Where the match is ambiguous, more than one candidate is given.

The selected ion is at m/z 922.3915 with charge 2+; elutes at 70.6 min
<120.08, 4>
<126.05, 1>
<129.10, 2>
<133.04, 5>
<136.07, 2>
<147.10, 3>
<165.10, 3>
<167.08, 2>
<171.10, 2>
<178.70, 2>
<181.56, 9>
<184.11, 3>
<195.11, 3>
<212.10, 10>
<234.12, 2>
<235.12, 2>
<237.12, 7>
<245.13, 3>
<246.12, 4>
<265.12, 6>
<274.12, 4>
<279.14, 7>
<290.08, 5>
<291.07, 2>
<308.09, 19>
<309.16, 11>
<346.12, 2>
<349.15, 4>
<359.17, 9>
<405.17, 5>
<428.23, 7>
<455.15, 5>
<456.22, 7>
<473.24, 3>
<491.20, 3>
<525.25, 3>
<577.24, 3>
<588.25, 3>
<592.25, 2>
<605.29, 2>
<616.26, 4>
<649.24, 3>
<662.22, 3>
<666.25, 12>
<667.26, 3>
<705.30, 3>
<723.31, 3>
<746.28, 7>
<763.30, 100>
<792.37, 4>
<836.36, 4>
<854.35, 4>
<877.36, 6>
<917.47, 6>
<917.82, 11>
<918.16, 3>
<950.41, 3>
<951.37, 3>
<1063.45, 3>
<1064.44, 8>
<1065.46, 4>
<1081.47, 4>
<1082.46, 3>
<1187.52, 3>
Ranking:
1. TYGQC(cam)LMLNPPNFC(cam)E [99%]
Calculated mass: 1842.7739 Da
Mass error: -3.0 ppm
Bond coverage: 8 of 14
Protein match: Antileukoproteinase (SLPI, P03973)
Precursor neutral mass: 1842.768 Da
Residues the ladder does not order: T1-Y2, G3-L6, P11-N12, C14-E15
Marked peaks: y2+ 308.09, y3+ 455.15, y5+ 666.25, y6+ 763.30, y7+ 877.36, b2+ 265.12, b6+ 723.31, b7+ 854.35, b9+ 1081.47, y2-H2O+ 290.08, y6-NH3+ 746.28, b6-H2O+ 705.30, b8-NH3+ 950.41, b9-NH3+ 1064.44, a2+ 237.12, internal-NP-CO 184.11, internal-PP 195.11, internal-NP 212.10, internal-LM 245.13, internal-C(cam)L-CO 246.12, internal-C(cam)L 274.12, internal-NPP 309.16, internal-YGQ 349.15, internal-MLN 359.17, internal-PPNF 456.22, F immonium 120.08, C(cam) immonium 133.04, Y immonium 136.07

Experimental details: In terms of species, the sample is from Homo sapiens. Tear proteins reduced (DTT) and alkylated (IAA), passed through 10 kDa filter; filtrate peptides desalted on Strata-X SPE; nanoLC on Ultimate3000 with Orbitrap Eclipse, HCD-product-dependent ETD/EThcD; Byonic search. Sample conditions: material: tear fluid; extract: endogenous peptides (10 kDa filtrate). Which protease was used? None; the peptides were measured undigested. Fragmentation: HCD; instrument: Orbitrap Eclipse.